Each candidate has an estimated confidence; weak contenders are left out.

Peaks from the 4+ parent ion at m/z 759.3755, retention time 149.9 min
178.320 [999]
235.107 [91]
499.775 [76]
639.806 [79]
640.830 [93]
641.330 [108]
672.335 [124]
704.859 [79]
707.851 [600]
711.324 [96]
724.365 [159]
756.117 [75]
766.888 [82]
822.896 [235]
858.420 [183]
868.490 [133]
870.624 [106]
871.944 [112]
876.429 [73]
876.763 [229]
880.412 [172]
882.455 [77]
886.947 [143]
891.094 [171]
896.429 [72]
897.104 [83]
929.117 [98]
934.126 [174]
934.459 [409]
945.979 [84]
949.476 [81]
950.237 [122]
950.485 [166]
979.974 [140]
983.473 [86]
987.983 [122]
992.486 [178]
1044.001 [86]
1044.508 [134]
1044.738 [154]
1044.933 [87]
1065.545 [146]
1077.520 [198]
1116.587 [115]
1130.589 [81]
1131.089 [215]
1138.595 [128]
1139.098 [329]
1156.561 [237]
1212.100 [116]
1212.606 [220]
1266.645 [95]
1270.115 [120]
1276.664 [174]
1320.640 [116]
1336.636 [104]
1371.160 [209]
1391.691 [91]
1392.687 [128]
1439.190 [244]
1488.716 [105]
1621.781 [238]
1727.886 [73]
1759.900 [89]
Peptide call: SFLDPFQPQKADETAFWQGVLDTTHR
Match confidence: 99%
Lower-ranked matches: none found
Mods: none
Chemical formula: C138H200N36O42
Theoretical neutral mass: 3033.4621 Da
Precursor error: +3.6 ppm
Share of listed intensity explained: 42%
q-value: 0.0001
Measured neutral mass: 3033.473 Da
Ions assigned: 235.11 b2, 672.34 z11^2+, 707.85 z12^2+, 724.37 c6, 822.90 z14^2+, 880.41 z15^2+, 882.46 z8, 891.09 z23^3+, 896.43 y23^3+, 934.13 y24^3+, 934.46 y24^3+ isotope, 949.48 c8, 979.97 z17^2+, 987.98 y17^2+, 1044.00 z18^2+, 1044.51 z18^2+ isotope, 1156.56 z20^2+, 1212.10 c21^2+, 1212.61 y10, 1276.66 c11, 1391.69 c12, 1392.69 c12 isotope, 1439.19 c25^2+, 1621.78 c14

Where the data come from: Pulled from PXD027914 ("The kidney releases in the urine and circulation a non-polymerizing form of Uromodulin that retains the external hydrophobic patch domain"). For digestion, trypsin was used. Fragmentation mode: EThcD.